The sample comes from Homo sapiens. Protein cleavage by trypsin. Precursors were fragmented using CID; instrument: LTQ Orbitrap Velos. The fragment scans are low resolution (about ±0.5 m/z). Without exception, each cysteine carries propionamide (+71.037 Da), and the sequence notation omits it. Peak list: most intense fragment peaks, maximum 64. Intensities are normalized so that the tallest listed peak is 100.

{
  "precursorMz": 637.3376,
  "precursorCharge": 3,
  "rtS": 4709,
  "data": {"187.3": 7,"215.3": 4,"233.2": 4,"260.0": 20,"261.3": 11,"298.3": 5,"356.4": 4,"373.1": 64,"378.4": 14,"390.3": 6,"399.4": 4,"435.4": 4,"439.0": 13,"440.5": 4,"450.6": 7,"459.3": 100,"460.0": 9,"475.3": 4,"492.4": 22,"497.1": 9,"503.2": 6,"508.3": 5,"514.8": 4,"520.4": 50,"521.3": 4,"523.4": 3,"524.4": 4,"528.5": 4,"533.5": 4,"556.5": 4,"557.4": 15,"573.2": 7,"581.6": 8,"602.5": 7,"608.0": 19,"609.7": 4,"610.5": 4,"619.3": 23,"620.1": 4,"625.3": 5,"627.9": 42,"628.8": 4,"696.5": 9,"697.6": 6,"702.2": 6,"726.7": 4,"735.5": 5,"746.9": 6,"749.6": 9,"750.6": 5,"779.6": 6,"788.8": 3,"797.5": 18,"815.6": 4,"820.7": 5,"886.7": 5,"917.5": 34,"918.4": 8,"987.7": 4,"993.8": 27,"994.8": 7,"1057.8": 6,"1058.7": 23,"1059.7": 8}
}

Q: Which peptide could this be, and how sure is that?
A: KEDPLLTPVPASENPFR
Posterior probability: 99%
Also possible: -

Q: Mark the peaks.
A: 533.5 [y4], 749.6 [y6], 917.5 [y8], 459.3 [y8^2+], 557.4 [y10^2+], 608.0 [y11^2+], 373.1 [b3], 696.5 [b6], 797.5 [b7], 993.8 [b9], 497.1 [b9^2+], 581.6 [b11^2+], 779.6 [b7-H2O], 439.0 [b8-H2O^2+], 750.6 [y6 iso1], 918.4 [y8 iso1], 994.8 [b9 iso1]

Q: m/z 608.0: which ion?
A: mz=608.0; ion=y11^2+; description=the last 11 residues (TPVPASENPFR), charge 2+

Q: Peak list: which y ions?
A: y4, y6, y8, y10 and y11.

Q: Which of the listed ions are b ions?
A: b3, b6, b7, b9 and b11.